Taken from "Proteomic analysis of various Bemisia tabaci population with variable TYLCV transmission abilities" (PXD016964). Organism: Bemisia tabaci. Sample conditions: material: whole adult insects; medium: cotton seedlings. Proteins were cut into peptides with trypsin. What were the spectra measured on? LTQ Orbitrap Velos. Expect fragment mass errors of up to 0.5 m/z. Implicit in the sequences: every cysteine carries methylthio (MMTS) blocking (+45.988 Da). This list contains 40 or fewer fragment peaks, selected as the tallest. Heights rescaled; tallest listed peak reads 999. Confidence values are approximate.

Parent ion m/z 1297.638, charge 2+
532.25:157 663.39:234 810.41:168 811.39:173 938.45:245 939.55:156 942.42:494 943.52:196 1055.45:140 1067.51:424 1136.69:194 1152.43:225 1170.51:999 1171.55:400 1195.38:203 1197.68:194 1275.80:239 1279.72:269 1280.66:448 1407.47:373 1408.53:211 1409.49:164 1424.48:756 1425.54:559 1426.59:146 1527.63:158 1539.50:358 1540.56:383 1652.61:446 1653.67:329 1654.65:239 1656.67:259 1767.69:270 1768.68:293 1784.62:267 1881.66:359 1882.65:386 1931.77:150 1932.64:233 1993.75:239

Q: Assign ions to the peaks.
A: 532.25 is y5 | 663.39 is y6 | 810.41 is y7 or b7-NH3 | 938.45 is y8 | 939.55 is y8 isotope | 942.42 is b8 | 943.52 is b8 isotope | 1055.45 is b9 | 1067.51 is y9 | 1152.43 is b10-H2O | 1170.51 is b10 | 1171.55 is b10 isotope | 1195.38 is y10 | 1280.66 is b11-H2O | 1424.48 is y12 | 1425.54 is y12 isotope | 1527.63 is b13 | 1539.50 is y13 | 1540.56 is y13 isotope | 1652.61 is y14 | 1653.67 is y14 isotope | 1656.67 is b14 | 1767.69 is y15 | 1768.68 is y15 isotope | 1784.62 is b15 | 1881.66 is y16 | 1882.65 is y16 isotope | 1931.77 is b16 | 1993.75 is y17-NH3

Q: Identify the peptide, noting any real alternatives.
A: KIQTIENDLDQTQEQFMQVSAK
Probability: 99%